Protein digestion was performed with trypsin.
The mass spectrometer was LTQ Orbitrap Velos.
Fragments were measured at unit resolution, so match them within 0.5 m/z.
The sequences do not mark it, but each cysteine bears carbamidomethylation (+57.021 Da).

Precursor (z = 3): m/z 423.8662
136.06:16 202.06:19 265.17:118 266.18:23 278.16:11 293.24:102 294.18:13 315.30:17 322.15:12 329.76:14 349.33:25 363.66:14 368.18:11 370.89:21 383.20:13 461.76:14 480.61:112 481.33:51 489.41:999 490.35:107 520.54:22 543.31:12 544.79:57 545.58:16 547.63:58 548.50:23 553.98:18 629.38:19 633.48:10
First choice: YEPNHPAANEK
Est. probability: 0.95
Modified residues: none; Calculated mass: 1268.5786 Da; Share of listed intensity explained: 71%; Backbone bonds with an ion: 1 of 10; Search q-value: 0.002; Measured neutral mass: 1268.577 Da; Residues the ladder does not order: Y1-E2, P3-K11
Peak identities: a2 at 265.17 | b2 at 293.24 | y9-H2O++ or y9-NH3++ at 480.61 | y9++ at 489.41 | y10-H2O++ at 544.79